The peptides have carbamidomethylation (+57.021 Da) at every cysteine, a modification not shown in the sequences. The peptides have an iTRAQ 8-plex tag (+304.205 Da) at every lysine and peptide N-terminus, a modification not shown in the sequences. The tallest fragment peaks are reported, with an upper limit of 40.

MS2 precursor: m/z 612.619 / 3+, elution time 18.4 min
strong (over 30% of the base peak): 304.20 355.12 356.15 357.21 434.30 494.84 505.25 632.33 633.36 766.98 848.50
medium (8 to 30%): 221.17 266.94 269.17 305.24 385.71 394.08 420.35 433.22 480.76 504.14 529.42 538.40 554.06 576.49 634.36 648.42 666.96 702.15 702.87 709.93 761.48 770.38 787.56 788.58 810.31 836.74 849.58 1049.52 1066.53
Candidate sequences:
- EAQHW[Dioxidation]SEQAEER	0.90
Modified residues: dioxidation on W5
Theoretical neutral mass: 1834.8389 Da
Explained intensity: 62%
Cleavages seen: 10 of 11
Protein: Golgin subfamily A member 2 (Golga2, Q62839)
Residues: 510-521
Precursor neutral mass: 1834.835 Da
Fragment annotation: 304.20 is y2, 433.22 is y3, 504.14 is y4, 632.33 is y5, 761.48 is y6, 848.50 is y7, 1066.53 is y8, 434.30 is b1, 505.25 is b2, 633.36 is b3, 770.38 is b4, 385.71 is b4 2+, 494.84 is b5 2+, 538.40 is b6 2+, 666.96 is b8 2+, 766.98 is b10 2+, 529.42 is b6-H2O 2+, 702.15 is y11 2+ or b9 2+, 634.36 is b3 isotope, 849.58 is y7 isotope

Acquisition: Source organism: Rattus rattus. Sample details: material: INS-1E insulinoma cells; strain: INS-1E. The protease used was trypsin. Fragment spectra were generated by CID and measured on LTQ Orbitrap Velos. Expect fragment mass errors of up to 0.5 m/z.